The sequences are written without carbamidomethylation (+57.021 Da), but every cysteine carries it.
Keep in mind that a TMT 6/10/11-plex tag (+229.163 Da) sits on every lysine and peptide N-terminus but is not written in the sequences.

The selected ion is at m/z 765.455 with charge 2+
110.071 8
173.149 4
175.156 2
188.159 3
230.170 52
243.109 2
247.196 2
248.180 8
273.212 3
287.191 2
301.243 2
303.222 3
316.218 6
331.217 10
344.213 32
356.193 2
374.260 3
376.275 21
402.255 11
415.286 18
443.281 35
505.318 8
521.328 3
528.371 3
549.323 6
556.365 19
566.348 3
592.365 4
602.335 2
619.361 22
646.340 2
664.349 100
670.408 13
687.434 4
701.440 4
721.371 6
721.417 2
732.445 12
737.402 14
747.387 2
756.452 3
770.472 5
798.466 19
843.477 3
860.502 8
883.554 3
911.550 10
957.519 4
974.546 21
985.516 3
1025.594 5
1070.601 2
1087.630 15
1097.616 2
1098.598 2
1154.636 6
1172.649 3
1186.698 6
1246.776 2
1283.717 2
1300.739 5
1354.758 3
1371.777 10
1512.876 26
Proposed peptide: NVINQINEK [tentative, 50%]; or NVINQLNEK [tentative, 50%]
Mass alone cannot separate the I and L versions.
Fragment matches for the first candidate: 230.170 -> intact tag, 443.281 -> b2, 344.213 -> b1, 619.361 -> y3, 376.275 -> y1, 974.546 -> y6, 798.466 -> b5, 556.365 -> b3, 415.286 -> a2, 1087.630 -> y7, 670.408 -> b4, 732.445 -> y4, 911.550 -> b6, 505.318 -> y2, 860.502 -> y5, 1186.698 -> y8, 316.218 -> a1, 1154.636 -> b8, 1025.594 -> b7, 770.472 -> a5, 957.519 -> y6-NH3, 843.477 -> y5-NH3, 756.452 -> precursor-H2O++, 528.371 -> a3, 883.554 -> a6, 356.193 -> internal-INQ, 243.109 -> internal-NQ, 1070.601 -> y7-NH3, 602.335 -> y3-NH3

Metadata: Organism(s): Staphylococcus aureus. Sample details: tmt mix: ticagrelor doses and temperatures (2D thermal proteome profiling). Digestion protease: trypsin. Note that the instrument was Q Exactive.